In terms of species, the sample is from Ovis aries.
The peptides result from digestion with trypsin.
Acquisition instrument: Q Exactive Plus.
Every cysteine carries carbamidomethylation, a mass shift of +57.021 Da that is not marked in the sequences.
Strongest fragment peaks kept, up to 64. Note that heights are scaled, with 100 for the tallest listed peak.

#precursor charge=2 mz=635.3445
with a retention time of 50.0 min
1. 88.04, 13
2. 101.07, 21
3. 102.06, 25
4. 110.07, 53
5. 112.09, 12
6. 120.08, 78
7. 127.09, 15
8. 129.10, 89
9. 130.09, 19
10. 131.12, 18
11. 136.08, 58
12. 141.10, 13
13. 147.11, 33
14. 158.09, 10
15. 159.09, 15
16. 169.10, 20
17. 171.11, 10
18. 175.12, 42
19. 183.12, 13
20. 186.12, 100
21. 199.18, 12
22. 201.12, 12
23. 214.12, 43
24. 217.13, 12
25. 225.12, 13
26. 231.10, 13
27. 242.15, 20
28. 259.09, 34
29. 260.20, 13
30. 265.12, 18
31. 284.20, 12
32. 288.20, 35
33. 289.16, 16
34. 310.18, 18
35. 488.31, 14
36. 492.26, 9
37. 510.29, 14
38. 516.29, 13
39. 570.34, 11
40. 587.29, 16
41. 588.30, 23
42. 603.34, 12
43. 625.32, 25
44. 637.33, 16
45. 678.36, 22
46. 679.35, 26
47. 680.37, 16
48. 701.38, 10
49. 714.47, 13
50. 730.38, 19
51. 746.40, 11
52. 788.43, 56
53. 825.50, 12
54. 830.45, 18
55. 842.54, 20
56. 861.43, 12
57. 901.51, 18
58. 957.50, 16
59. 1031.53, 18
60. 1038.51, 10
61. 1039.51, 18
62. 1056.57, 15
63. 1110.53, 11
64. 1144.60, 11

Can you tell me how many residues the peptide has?
It has 11 residues.

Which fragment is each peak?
{"147.11": "y1+ +K", "310.18": "y2+ +Y", "510.29": "y4+ +SL", "730.38": "y6+ +GY", "957.50": "y8+ +NL", "1056.57": "y9+ +V", "214.12": "b2+ +NV", "129.10": "y1-H2O+", "130.09": "y1-NH3+", "186.12": "a2+", "136.08": "Y immonium"}

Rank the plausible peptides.
NVVNLGYSLYK
How sure: 0.99

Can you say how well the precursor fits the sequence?
Calc. m/z 635.3455, error -1.6 ppm.